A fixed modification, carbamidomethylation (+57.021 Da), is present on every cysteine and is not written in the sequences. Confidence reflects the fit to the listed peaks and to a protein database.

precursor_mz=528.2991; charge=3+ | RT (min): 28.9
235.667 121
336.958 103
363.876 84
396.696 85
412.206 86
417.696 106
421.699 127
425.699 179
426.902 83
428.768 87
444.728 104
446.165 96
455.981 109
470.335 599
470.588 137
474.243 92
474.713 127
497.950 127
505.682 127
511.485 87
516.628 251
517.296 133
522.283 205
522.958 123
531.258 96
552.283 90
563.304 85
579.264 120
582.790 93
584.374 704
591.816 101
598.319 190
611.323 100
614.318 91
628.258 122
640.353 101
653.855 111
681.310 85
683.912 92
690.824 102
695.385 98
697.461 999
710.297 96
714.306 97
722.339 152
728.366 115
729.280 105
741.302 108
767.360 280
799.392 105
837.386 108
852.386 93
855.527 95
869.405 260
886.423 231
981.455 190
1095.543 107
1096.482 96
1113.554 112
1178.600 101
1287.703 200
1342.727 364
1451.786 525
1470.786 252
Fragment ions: y_4 2+ (235.667), y_4 (470.335), y_5 (584.374), y_11-H2O 2+ (598.319), b_5 (614.318), y_6 (697.461), b_6 (728.366), b_7-H2O (767.360), y_8 (855.527), b_8-NH3 (869.405), b_8 (886.423), b_10-H2O (1095.543), b_10 (1113.554), y_13-H2O (1451.786)
Sequence: LQKEDNGTLNPLLK
Confidence in the match: 0.90
PTMs: none; Chemical formula: C69H119N19O23; Theoretical neutral mass: 1581.8726 Da; Error: +1.8 ppm; Explained intensity: 42%; Taxon: Flavobacterium johnsoniae; Precursor neutral mass: 1581.875 Da

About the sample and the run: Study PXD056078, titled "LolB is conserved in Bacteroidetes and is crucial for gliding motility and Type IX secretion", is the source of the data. Sample: Flavobacterium johnsoniae. The digestion used trypsin. MS/MS acquired on timsTOF Pro.